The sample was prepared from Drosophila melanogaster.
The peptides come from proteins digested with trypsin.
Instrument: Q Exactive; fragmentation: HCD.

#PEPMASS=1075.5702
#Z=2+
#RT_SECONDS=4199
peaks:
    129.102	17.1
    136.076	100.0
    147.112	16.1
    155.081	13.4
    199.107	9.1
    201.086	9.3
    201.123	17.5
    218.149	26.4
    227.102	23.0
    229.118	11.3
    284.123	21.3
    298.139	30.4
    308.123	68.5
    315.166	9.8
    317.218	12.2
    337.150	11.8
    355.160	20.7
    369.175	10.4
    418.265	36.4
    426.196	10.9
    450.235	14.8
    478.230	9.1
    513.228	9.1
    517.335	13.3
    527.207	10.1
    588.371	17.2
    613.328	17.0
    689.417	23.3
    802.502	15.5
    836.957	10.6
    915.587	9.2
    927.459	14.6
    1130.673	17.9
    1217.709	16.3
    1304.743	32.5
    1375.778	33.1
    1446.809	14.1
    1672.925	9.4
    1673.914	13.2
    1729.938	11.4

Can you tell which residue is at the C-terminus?
K, that is, lysine.

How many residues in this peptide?
The peptide is 22 residues long.

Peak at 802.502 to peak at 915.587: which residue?
The spacing comes out at 113.085. That corresponds to leucine or isoleucine (L/I), residue mass 113.084.

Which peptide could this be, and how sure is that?
SGYLGPEAASSSQLLTAVTVAK (confidence 99%)

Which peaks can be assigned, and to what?
147.11 [y1+] | 218.15 [y2+] | 317.22 [y3+] | 418.27 [y4+] | 517.34 [y5+] | 588.37 [y6+] | 689.42 [y7+] | 802.50 [y8+] | 915.59 [y9+] | 1130.67 [y11+] | 1217.71 [y12+] | 1304.74 [y13+] | 1375.78 [y14+] | 1446.81 [y15+] | 836.96 [y17++] | 1729.94 [y18+] | 308.12 [b3+] | 478.23 [b5+] | 129.10 [y1-H2O+] | 201.12 [y2-NH3+] | 450.24 [a5+] | 155.08 [internal GP] | 199.11 [internal PE-CO] | 201.09 [internal EA] | 227.10 [internal PE] | 284.12 [internal GPE] | 298.14 [internal PEA] | 355.16 [internal GPEA] | 369.18 [internal PEAA] | 136.08 [imm. Y]

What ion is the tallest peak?
That's imm. Y at m/z 136.076, in other words the immonium ion of tyrosine.

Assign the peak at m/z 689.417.
m/z 689.417 represents y7+, namely the last 7 residues (TAVTVAK), charge 1+.